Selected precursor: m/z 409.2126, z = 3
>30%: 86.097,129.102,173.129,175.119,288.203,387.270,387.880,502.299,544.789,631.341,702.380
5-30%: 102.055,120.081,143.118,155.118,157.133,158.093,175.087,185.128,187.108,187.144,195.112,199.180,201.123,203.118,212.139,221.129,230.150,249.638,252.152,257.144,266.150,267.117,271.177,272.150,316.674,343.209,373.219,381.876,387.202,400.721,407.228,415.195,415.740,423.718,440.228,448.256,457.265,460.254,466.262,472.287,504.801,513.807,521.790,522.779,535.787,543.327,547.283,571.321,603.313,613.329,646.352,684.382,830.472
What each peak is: 175.119 [y_1]; 288.203 [y_2]; 387.270 [y_3]; 502.299 [y_4]; 631.341 [y_5]; 702.380 [y_6]; 830.472 [y_7]; 415.740 [y_7++]; 466.262 [y_8++]; 158.093 [y_1-NH3]; 271.177 [y_2-NH3]; 613.329 [y_5-H2O]; 407.228 [y_7-NH3++]; 460.254 [b_4-CH4SO]; 267.117 [a_2]; 387.880 [precursor-CH4SO+++]; 212.139 [int TK-H2O]; 230.150 [int TK]; 448.256 [int FTKA]; 86.097 [imm. L/I]; 102.055 [imm. E]; 120.081 [imm. F]
Match: M[Oxidation]FTKAEDVLR (99%)
Modifications: oxidation on M1
Calculated monoisotopic mass: 1224.6173 Da
Precursor mass error: -1.0 ppm
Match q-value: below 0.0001
Order taken from the database: M1-F2

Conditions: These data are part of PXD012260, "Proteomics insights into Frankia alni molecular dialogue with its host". The sample is from Frankia alni ACN14a. Enzyme: trypsin. Recorded on Q Exactive.